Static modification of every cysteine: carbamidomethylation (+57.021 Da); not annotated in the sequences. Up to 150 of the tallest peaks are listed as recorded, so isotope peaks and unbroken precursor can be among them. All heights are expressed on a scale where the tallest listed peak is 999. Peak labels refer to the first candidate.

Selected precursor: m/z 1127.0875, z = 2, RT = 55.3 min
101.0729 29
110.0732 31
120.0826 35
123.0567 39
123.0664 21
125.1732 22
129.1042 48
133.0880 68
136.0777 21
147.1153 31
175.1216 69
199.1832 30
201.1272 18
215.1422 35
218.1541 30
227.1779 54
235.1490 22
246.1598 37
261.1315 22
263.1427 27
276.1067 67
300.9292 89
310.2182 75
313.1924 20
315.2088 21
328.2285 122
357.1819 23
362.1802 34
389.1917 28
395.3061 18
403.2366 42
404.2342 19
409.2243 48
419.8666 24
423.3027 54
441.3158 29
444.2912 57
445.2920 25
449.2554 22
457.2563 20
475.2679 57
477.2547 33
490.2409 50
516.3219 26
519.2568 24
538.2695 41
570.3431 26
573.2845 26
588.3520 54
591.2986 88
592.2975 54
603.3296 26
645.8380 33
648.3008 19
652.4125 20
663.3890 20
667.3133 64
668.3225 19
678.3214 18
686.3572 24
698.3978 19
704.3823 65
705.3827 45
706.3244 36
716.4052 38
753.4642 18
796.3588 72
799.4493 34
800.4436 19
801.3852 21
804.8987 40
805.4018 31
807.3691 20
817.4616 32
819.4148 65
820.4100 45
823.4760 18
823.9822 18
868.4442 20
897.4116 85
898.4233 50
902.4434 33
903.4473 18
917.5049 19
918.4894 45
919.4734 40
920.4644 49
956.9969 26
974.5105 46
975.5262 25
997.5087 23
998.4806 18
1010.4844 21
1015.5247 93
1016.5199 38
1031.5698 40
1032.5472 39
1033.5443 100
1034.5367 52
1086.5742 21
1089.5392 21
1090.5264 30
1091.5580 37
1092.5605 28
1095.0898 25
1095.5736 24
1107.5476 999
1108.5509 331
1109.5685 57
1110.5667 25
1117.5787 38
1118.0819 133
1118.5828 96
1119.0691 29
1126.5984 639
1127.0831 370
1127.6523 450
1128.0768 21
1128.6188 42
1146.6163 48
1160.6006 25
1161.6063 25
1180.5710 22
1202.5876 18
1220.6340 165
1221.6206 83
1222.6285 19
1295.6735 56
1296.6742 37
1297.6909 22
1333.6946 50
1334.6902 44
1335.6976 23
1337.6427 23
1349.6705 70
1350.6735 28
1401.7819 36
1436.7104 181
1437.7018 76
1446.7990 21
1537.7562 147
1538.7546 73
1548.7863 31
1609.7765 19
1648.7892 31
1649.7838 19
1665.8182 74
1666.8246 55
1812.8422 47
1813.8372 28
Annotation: [(1107.5476, "y9"), (1127.0831, "p²⁺"), (1108.5509, "y9 iso1"), (1436.7104, "y12"), (1220.6340, "y10"), (1537.7562, "y13"), (1118.0819, "p-H2O²⁺"), (328.2285, "b3"), (1033.5443, "b9"), (1118.5828, "p-H2O²⁺ iso1"), (1015.5247, "b9-H2O"), (897.4116, "y7"), (1437.7018, "y12 iso1"), (310.2182, "b3-H2O"), (1665.8182, "y14"), (1538.7546, "y13 iso1"), (796.3588, "y6"), (1349.6705, "y11"), (175.1216, "y1"), (276.1067, "int. M[Oxidation]Q"), (667.3133, "y5"), (475.2679, "int. LTLM[Oxidation]"), (1666.8246, "y14 iso1"), (227.1779, "b2"), (588.3520, "b5"), (423.3027, "b4-H2O"), (490.2409, "int. TLM[Oxidation]Q"), (1146.6163, "b10"), (409.2243, "y3"), (1812.8422, "y15"), (538.2695, "y4"), (716.4052, "b6"), (1016.5199, "b9-H2O iso1"), (246.1598, "y2"), (215.1422, "int. LT"), (799.4493, "b7-H2O"), (362.1802, "int. TLM[Oxidation]"), (817.4616, "b7"), (1648.7892, "y14-NH3"), (1090.5264, "y9-NH3"), (199.1832, "a2"), (101.0729, "imm. Q"), (441.3158, "b4"), (1813.8372, "y15 iso1"), (1350.6735, "y11 iso1"), (389.1917, "int. LM[Oxidation]Q"), (570.3431, "b5-H2O"), (1095.0898, "p-CH4SO²⁺"), (261.1315, "int. LM[Oxidation]"), (136.0777, "imm. Y"), (1010.4844, "y8"), (1089.5392, "y9-H2O"), (652.4125, "b6-CH4SO"), (1649.7838, "y14-NH3 iso1"), (668.3225, "y5 iso1"), (698.3978, "b6-H2O"), (753.4642, "b7-CH4SO")]
Top candidate: LLTLM[Oxidation]QTSEIPLTEEEYAR
Chance of being right: 99%
Competing matches: none
Molecular formula: C98H161N23O35S
Monoisotopic mass: 2252.1246 Da
Matched intensity: 53%
Backbone bonds with an ion: 17 of 18
Protein match: Octanoyl-[GcvH]:protein N-octanoyltransferase (lipL, A0A2X0QNN1)
Residues: 236-254
Protein's organism: Brochothrix thermosphacta

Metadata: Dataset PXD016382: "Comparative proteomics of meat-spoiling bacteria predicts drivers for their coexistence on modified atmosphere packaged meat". Protease for the digest: trypsin. Acquisition details: instrument Q Exactive HF-X, fragmentation HCD.